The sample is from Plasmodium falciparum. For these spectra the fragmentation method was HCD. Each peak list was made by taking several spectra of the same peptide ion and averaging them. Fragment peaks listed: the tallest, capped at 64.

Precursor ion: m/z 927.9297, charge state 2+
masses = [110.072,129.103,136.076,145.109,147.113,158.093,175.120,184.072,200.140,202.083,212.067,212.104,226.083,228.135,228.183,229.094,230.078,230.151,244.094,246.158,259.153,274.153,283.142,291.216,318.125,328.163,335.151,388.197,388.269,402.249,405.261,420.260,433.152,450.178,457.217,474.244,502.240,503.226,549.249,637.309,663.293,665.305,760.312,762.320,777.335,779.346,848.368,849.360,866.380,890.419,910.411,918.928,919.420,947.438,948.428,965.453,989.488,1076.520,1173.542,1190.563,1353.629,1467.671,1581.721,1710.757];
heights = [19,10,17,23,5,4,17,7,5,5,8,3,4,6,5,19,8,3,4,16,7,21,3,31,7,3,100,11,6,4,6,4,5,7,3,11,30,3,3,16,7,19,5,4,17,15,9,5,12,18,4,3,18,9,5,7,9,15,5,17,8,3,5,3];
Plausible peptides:
1) [+144.1021]-ENNYNSVINNVDC[+57.0215]R: confident
Calculated monoisotopic mass: 1853.8448 Da; Intensity explained: 79%
Identified fragments: 175.120 -> y1 | 335.151 -> y2 | 450.178 -> y3 | 549.249 -> y4 | 663.293 -> y5 | 777.335 -> y6 | 890.419 -> y7 | 989.488 -> y8 | 1076.520 -> y9 | 1190.563 -> y10 | 1353.629 -> y11 | 1467.671 -> y12 | 1581.721 -> y13 | 274.153 -> b1 | 388.197 -> b2 | 502.240 -> b3 | 665.305 -> b4 | 779.346 -> b5 | 866.380 -> b6 | 965.453 -> b7 | 158.093 -> y1-NH3 | 318.125 -> y2-NH3 | 433.152 -> y3-NH3 | 760.312 -> y6-NH3 | 1173.542 -> y10-NH3 | 762.320 -> b5-NH3 | 848.368 -> b6-H2O | 849.360 -> b6-NH3 | 947.438 -> b7-H2O | 948.428 -> b7-NH3 | 246.158 -> a1 | 474.244 -> a3 | 637.309 -> a4 | 918.928 -> p-H2O++ | 919.420 -> p-NH3++ | 184.072 -> int(NS-H2O) | 200.140 -> int(IN-CO) | 202.083 -> int(NS) | 228.135 -> int(IN) | 229.094 -> int(NN) | 328.163 -> int(NNV) | 136.076 -> Y immonium | 145.109 -> cleaved tag